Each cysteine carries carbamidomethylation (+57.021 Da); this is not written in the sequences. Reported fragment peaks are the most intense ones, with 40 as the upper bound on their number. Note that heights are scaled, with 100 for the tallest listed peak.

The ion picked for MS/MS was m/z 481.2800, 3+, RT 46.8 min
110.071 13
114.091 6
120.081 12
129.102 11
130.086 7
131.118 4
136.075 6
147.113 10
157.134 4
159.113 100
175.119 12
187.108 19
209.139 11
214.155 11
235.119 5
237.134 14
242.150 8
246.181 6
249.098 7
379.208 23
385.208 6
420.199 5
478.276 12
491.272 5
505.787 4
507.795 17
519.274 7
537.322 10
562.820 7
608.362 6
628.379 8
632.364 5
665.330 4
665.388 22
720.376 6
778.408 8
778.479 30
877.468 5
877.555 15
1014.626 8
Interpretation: SVLQHVLGAGPHVK [0.90]
Modified residues: none
Molecular formula: C65H108N20O17
Monoisotopic mass: 1440.8201 Da
Mass error: -1.4 ppm
Species: Homo sapiens
Measured neutral mass: 1440.818 Da
Assignments: {"110.071": "imm. H", "129.102": "y1-18", "130.086": "y1-17", "147.113": "y1", "159.113": "a2", "187.108": "b2", "209.139": "int. HV-28", "214.155": "int. LQ-28", "235.119": "int. PH", "237.134": "int. HV", "242.150": "int. LQ", "246.181": "y2", "379.208": "int. LQH", "478.276": "int. VLQH", "507.795": "y10^2"}

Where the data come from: Organism: Homo sapiens. Sample details: clinical group: histologically normal; time: adult; material: adrenal gland; extract: SDS-PAGE gel protein fractionation; method: gel fractionation, LTQ Orbitrap Elite; fraction: 15. For these spectra the fragmentation method was HCD.